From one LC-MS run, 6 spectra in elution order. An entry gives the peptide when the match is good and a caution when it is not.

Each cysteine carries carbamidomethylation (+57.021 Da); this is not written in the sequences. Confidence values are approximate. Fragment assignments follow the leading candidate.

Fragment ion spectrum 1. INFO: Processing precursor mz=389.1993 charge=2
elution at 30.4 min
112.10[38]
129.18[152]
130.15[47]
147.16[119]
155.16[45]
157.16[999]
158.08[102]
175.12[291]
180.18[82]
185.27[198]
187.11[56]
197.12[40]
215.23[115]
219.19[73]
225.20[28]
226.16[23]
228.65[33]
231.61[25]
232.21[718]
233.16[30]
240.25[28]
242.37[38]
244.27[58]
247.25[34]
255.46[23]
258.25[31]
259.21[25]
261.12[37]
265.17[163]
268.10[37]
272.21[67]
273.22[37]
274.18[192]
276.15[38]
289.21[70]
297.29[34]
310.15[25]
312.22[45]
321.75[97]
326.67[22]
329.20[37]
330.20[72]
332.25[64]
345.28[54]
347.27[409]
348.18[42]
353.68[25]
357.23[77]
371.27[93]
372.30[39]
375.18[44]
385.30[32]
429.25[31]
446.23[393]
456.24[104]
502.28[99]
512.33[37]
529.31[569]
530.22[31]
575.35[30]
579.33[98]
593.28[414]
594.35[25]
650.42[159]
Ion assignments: 175.12: y1 +R, 232.21: y2 +G, 347.27: y3 +D, 272.21: b2 +RD, 371.27: b3 +V, 157.16: y1-H2O, 329.20: y3-H2O, 330.20: y3-NH3, 129.18: a1, 244.27: a2
Possible sequences:
- RDVGDGR as its M+3 isotope (60%)
- PSVTAM[Oxidation]R (5%)
- another sequence or form (35%)

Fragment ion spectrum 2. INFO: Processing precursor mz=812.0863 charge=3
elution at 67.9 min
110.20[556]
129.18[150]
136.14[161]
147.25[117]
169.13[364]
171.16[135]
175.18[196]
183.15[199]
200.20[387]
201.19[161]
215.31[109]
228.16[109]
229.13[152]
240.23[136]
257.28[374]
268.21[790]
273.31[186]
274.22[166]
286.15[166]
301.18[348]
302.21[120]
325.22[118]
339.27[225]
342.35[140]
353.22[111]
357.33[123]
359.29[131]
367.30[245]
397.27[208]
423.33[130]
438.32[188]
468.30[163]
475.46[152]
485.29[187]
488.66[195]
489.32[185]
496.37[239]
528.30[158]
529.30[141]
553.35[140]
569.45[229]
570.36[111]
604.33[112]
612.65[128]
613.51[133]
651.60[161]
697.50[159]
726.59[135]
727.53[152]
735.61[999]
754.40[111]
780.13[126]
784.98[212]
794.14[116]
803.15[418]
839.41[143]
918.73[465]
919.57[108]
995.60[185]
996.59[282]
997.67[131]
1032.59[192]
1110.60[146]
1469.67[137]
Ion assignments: 175.18: y1 +R, 359.29: y3 +AI, 496.37: y4 +H, 1032.59: y9, 651.60: y12(2+) +GPD, 1469.67: y14 +PA, 735.61: y14(2+), 784.98: y15(2+) +V, 918.73: y18(2+) +PAV, 200.20: b2 +AQ, 257.28: b3 +G, 485.29: b5 +ID, 183.15: b2-NH3, 353.22: b4-NH3, 468.30: b5-NH3, 229.13: a3, 342.35: y3-NH3 or a4, 726.59: y14-H2O(2+) or y21(3+), 110.20: imm H
Possible sequences:
- AQGIDLPAVVPAGPDNPMGHHAIR as its M+1 isotope (90%)

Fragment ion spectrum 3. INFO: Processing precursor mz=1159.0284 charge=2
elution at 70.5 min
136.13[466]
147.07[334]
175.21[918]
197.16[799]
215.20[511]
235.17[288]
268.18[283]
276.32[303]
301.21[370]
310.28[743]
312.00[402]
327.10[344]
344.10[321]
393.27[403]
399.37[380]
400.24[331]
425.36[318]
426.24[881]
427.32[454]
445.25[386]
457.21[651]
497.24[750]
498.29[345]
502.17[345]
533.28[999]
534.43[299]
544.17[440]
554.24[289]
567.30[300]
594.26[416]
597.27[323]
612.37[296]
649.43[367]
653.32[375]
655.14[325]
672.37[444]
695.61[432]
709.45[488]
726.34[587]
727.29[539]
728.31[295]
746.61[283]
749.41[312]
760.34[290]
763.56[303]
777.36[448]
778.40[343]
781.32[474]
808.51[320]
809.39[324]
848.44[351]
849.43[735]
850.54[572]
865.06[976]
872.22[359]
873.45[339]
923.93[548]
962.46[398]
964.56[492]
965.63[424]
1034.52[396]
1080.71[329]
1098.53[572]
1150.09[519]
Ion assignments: 175.21: y1 +R, 425.36: y3 +YS, 554.24: y4 +E, 653.32: y5 +V, 781.32: y6 +Q, 215.20: b2 +[Acetyl]-AT, 457.21: b4 +IE, 544.17: b5 +S, 672.37: b7 +AG, 197.16: b2-H2O, 310.28: b3-H2O, 597.27: b6-H2O, 1150.09: p-H2O(2+), 136.13: imm Y
Possible sequences:
- [Acetyl]-ATIESAGSSDFLEGEQVEYSR (40%)
- another sequence or form (60%)

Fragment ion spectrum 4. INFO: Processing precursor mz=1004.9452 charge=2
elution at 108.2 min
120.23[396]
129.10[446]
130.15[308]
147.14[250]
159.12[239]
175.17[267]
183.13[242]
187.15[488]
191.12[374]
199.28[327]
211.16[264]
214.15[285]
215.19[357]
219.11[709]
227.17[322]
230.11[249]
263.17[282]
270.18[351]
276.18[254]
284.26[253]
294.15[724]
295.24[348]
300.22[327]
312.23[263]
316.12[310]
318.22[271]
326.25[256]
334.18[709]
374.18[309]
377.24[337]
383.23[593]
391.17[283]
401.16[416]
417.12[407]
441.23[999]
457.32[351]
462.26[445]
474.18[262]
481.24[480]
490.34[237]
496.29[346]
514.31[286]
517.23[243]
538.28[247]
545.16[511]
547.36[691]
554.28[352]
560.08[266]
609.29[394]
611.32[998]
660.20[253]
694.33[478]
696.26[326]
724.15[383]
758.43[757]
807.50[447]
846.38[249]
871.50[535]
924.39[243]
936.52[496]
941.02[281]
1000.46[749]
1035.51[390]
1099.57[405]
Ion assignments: 147.14: y1 +K, 294.15: y2 +M[Oxidation], 441.23: y3 +F, 554.28: y4 +L, 611.32: y5 +G, 758.43: y6 +F, 871.50: y7 +L, 1000.46: y8 +E, 1099.57: y9 +V, 846.38: y14(2+), 318.22: b3 +MAD, 481.24: b4 +M[Dioxidation], 538.28: b5 +G, 609.29: b6 +A, 724.15: b7 +D, 129.10: y1-H2O, 276.18: y2-H2O, 175.17: a2, 696.26: a7, 120.23: imm F, 159.12: imm W
Possible sequences:
- MADM[Dioxidation]GADWVELFGLFM[Oxidation]K (85%)
- another sequence or form (15%)

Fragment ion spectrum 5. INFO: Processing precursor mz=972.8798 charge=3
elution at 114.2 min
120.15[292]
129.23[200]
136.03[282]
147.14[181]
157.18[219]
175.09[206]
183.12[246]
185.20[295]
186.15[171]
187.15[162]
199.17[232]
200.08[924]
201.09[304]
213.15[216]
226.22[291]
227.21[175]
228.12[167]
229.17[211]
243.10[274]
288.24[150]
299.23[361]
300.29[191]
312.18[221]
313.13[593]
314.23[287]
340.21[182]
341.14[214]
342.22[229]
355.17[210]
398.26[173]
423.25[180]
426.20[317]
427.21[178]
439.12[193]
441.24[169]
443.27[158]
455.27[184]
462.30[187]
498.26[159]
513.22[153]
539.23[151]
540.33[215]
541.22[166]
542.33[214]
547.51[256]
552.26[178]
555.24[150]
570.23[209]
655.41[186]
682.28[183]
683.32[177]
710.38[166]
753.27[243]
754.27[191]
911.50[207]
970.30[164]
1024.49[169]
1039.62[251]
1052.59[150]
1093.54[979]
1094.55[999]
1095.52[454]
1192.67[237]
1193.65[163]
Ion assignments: none made
Possible sequences: no peptide assigned

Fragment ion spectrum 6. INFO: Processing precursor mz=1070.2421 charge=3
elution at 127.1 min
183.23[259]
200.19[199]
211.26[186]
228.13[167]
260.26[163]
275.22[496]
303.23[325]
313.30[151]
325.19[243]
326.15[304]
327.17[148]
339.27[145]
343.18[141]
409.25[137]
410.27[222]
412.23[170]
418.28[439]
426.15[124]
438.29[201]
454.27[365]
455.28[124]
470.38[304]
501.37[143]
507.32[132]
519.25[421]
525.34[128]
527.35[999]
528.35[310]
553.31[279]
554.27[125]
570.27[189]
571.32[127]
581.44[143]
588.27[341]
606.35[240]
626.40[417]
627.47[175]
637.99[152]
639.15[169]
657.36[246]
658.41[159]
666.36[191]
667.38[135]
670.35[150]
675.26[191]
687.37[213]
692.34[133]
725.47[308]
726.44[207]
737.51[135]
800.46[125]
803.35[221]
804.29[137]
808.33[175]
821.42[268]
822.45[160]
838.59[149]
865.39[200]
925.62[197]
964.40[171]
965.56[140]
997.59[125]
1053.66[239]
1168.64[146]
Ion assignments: 260.26: y2 +LK, 470.38: y4 +PL, 527.35: y5 +G, 626.40: y6 +V, 725.47: y7 +V, 838.59: y8 +I, 925.62: y9 +S, 1053.66: y11 +GA, 1168.64: y12 +D, 303.23: b2 +[Delta:H(2)C(2)]-IY, 418.28: b3 +D, 519.25: b4 +T, 606.35: b5 +S, 821.42: b7 +SQ, 588.27: b5-H2O, 803.35: b7-H2O, 275.22: a2, 528.35: y5 13C, 627.47: y6 13C, 804.29: b7-H2O 13C, 822.45: b7 13C
Possible sequences:
- [Delta:H(2)C(2)]-IYDTSSQPLDQVLAQVQQDGASIVVGPLLK (40%)
- another sequence or form (60%)

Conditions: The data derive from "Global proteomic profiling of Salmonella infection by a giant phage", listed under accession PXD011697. In terms of species, the sample is from Salmonella phage SPN3US. Conditions of this sample: material: cells; medium: M9CA medium with glucose. The proteins were cleaved with trypsin. The measurements were made on Orbitrap Fusion Lumos. Fragments were measured at unit resolution, so match them within 0.5 m/z.